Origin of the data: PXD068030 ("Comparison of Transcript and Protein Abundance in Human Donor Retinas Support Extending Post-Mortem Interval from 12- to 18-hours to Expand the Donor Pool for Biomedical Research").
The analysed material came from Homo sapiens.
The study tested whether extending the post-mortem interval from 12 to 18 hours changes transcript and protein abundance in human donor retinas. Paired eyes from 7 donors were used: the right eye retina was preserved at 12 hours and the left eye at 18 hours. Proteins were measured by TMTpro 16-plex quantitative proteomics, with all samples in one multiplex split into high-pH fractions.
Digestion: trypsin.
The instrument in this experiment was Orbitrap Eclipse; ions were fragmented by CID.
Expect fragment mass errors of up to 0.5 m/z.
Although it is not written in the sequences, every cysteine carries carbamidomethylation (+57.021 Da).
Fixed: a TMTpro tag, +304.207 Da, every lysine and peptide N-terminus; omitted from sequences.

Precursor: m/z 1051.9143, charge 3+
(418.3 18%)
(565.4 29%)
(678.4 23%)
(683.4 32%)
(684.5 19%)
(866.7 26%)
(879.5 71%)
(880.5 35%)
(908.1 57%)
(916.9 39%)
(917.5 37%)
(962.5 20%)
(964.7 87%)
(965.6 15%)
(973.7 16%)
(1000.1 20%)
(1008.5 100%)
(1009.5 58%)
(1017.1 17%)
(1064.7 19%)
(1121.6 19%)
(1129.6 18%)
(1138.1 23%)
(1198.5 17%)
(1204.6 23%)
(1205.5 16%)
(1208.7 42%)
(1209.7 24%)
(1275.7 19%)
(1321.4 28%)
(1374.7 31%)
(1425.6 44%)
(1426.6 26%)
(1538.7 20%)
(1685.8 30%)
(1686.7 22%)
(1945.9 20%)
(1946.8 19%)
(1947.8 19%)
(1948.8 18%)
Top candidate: SELASAVLEAVENNTLSIEPVGLQPIR
Chance of being right: 0.90
Runners-up: none
Mods: only the fixed ones; Chemical formula: C132[13C]7H234N34[15N]2O46; Calculated monoisotopic mass: 3152.7253 Da; Cleavages seen: 12 of 26; From protein: Rab-3A-interacting protein (RAB3IP, Q96QF0); Residues: 354-380; Taxon: Homo sapiens
Assignments: 683.4 y(6), 866.7 b(14)^2, 879.5 y(8), 880.5 y(8) isotope, 908.1 b(15)-H2O^2, 916.9 b(15)^2, 962.5 b(7), 964.7 b(16)-H2O^2, 973.7 b(16)^2, 1008.5 y(9), 1009.5 y(9) isotope, 1017.1 b(17)^2, 1064.7 b(18)-H2O^2, 1121.6 y(10), 1138.1 b(19)^2, 1204.6 b(9), 1205.5 b(9) isotope, 1208.7 y(11), 1209.7 y(11) isotope, 1275.7 b(10), 1321.4 b(23)^2, 1374.7 b(11), 1945.9 b(16), 1946.8 b(16) isotope